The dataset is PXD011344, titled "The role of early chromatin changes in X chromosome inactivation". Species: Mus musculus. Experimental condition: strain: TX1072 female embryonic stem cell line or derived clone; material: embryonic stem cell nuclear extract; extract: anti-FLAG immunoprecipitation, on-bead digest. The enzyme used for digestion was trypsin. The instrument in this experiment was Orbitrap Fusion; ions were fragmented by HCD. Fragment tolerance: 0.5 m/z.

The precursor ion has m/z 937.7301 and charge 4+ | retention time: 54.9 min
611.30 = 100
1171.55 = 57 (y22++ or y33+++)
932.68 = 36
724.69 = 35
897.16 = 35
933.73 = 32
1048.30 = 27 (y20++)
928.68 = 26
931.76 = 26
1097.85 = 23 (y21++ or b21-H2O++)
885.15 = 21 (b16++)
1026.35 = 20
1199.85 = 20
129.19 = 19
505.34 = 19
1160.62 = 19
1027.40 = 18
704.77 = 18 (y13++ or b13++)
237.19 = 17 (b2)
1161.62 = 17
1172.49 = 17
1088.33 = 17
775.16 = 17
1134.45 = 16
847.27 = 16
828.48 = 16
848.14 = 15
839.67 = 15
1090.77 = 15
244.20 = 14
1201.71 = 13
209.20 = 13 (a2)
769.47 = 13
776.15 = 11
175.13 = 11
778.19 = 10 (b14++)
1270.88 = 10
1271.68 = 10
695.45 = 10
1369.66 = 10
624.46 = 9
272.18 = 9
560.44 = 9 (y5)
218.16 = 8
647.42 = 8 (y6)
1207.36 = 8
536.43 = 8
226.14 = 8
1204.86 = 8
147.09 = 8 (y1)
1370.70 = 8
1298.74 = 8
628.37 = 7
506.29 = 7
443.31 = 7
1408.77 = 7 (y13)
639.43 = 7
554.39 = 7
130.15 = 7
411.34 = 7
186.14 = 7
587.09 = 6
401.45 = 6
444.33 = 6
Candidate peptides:
* HVSLNLAKDQTEAFVDVSVASQPHLSAQQSPSTQK	90%
PTMs: none | Chemical formula: C161H259N47O56 | Monoisotopic mass: 3746.8864 Da | Error: +1.3 ppm | Protein match: Outer kinetochore KNL1 complex subunit KNL1 (Knl1, Q66JQ7) | Observed mass: 3746.891 Da | Order not shown by the fragments: H1-V2, S3-F14, V17-Q22, P23-Q29, P31-Q34